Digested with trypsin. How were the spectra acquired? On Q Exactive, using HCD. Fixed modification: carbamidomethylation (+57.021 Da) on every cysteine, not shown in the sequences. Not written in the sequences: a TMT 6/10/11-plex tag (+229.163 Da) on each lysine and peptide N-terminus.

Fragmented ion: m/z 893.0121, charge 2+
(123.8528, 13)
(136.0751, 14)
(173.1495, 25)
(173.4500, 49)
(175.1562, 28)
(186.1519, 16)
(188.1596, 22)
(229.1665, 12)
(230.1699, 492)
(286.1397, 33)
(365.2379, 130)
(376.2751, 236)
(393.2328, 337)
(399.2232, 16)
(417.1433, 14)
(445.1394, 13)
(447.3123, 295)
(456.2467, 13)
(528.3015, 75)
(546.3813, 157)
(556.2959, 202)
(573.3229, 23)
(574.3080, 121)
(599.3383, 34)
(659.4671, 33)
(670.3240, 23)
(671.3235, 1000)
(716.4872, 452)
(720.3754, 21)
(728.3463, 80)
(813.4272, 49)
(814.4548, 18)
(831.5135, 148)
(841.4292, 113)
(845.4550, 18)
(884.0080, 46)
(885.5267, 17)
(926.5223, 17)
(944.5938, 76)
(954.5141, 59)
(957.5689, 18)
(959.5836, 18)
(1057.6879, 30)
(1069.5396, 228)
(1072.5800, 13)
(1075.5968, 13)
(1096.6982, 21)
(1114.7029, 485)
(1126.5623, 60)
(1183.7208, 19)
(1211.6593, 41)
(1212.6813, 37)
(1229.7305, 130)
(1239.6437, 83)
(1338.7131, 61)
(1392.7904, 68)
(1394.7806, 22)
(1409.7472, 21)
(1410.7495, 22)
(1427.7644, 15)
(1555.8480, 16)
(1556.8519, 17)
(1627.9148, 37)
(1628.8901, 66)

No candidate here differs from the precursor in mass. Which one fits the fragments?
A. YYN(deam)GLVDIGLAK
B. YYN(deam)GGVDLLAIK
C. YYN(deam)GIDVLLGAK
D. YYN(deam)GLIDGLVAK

Answer: D
Matched b and y ions per candidate: 14 for A, 10 for B, 14 for C and 22 for D.

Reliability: 99%
Peak assignments:
136.0751: Y immonium
230.1699: intact tag
286.1397: int N(deam)GL
365.2379: a1
376.2751: y1
393.2328: b1
399.2232: int N(deam)GLI
447.3123: y2
528.3015: a2
546.3813: y3
556.2959: b2
659.4671: y4
671.3235: b3
716.4872: y5
728.3463: b4
831.5135: y6
841.4292: b5
884.0080: precursor-H2O^2+
926.5223: a6
944.5938: y7
954.5141: b6
1057.6879: y8
1069.5396: b7
1096.6982: y9-H2O
1114.7029: y9
1126.5623: b8
1229.7305: y10
1239.6437: b9
1338.7131: b10
1392.7904: y11
1409.7472: b11
1410.7495: b11 isotope